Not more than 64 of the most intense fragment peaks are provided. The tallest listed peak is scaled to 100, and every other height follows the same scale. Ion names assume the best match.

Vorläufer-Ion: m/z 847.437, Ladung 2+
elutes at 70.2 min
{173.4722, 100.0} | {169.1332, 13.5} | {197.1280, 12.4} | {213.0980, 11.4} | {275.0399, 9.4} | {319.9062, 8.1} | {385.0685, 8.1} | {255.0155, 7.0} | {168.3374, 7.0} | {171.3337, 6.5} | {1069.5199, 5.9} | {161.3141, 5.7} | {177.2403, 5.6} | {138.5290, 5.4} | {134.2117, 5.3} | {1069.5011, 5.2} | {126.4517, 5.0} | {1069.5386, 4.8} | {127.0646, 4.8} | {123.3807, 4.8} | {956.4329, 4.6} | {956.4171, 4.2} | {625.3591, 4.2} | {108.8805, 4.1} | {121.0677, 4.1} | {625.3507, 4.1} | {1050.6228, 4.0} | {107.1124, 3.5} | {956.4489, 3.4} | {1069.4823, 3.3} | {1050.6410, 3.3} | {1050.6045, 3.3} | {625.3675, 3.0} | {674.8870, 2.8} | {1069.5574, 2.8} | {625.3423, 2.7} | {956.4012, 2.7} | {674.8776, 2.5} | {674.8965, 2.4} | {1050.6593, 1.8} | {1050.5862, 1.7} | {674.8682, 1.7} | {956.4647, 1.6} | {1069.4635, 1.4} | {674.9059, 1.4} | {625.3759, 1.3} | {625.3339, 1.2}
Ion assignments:
213.0980 → y2
956.4329 → y9
1069.5199 → y10
197.1280 → b2
625.3591 → b6
169.1332 → a2
Candidates, best first: {"VPVSEIIAVEETDVHG": "90%"}
Share of listed intensity explained: 17%
Bond coverage: 4 of 15
Observed mass: 1692.859 Da
Residues the ladder does not order: V1-P2, V3-I6, A8-V14, H15-G16

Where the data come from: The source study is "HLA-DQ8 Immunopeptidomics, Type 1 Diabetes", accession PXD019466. The sample under study is from Homo sapiens. Experimental condition: material: B lymphoblastoid cells (EBV-transformed), HLA-DQ8 immunopurified peptides; extract: anti-HLA-DQ immunoaffinity, acid elution. Enzyme: none (no digestion step). Acquisition instrument: Orbitrap Fusion.